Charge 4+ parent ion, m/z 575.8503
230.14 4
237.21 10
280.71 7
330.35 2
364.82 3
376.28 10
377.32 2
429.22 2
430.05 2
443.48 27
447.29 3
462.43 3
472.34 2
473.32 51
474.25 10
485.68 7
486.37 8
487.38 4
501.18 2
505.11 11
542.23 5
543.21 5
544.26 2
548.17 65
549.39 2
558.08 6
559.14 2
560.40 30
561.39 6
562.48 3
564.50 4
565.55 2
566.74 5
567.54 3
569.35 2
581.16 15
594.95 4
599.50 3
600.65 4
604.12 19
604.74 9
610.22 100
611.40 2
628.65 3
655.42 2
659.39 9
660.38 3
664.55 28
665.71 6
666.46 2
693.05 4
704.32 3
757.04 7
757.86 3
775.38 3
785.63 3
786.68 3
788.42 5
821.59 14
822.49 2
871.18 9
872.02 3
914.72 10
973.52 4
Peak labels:
376.28 → y1
473.32 → y2
237.21 → y2++
560.40 → y3
280.71 → y3++
659.39 → y4
788.42 → y5
973.52 → y7
486.37 → b2
599.50 → b3
664.55 → b7++
443.48 → b7+++
693.05 → b8++
757.04 → b9++
505.11 → b9+++
821.59 → b10++
548.17 → b10+++
871.18 → b11++
581.16 → b11+++
914.72 → b12++
610.22 → b12+++
377.32 → y1 iso1
474.25 → y2 iso1
561.39 → y3 iso1
660.38 → y4 iso1
First choice: K[TMT6plex]QIEELK[TMT6plex]GQEVSPK[TMT6plex]
Probability correct: 65%
Other candidates: [TMT6plex]-KQIEELK[TMT6plex]GQEVSPK[TMT6plex] (confidence 35%)
From protein: Ubiquitin carboxyl-terminal hydrolase isozyme L1 (UCHL1, P09936)
Protein's organism: Homo sapiens

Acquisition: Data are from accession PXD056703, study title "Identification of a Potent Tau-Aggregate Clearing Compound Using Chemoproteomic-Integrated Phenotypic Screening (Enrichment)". The origin of the sample is Homo sapiens. Recorded for this sample: strain: SH-SY5Y; material: cell lysate; extract: streptavidin enrichment of probe-labelled proteins. Digested with trypsin. Fragmentation by CID; spectra measured on Orbitrap Fusion Lumos. The fragment scans are low resolution (about ±0.5 m/z).